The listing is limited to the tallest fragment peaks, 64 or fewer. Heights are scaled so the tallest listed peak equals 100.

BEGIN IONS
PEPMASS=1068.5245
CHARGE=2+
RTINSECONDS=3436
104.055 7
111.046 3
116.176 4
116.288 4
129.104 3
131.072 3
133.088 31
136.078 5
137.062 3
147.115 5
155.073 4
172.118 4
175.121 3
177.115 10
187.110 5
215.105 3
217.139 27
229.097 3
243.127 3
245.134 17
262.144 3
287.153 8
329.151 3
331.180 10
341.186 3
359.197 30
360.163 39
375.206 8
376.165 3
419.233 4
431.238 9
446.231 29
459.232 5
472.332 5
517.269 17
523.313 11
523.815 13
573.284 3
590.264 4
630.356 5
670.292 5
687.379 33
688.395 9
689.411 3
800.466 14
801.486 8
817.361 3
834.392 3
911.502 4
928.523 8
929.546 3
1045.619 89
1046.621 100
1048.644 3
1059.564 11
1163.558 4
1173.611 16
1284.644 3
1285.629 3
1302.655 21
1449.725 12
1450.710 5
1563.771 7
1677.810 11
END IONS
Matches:
1) MIDVNNFENMQIGLASPDK: almost certain
PTMs: none | Monoisotopic mass: 2135.0027 Da | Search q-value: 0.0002
Fragment assignments:
b3: 360.163
y7: 687.379
y3: 359.197
y4: 446.231
a2: 217.139
y12: 1302.655
b2: 245.134
y5: 517.269
y11: 1173.611
y8: 800.466
y13: 1449.725
y15: 1677.810
y10: 1059.564
a4: 431.238
y9: 928.523
y14: 1563.771
Imm-M: 104.055
y6: 630.356
b6-17: 670.292
b4: 459.232
int. DV-28: 187.110
y1: 147.115
y9-17: 911.502
int. NN: 229.097
b5: 573.284
b7-17: 817.361
y1-18: 129.104
y3-18: 341.186
b7: 834.392
y2: 262.144
int. DV: 215.105
y12-18: 1284.644
int. DVN: 329.151
int. NNF: 376.165
y12-17: 1285.629

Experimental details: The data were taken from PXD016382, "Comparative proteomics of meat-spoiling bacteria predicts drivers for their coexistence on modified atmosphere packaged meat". The sample: material: bacterial cells; medium: meat simulation medium; time: exponential growth phase. The digestion used trypsin. Precursors were fragmented using HCD; instrument: Q Exactive HF-X.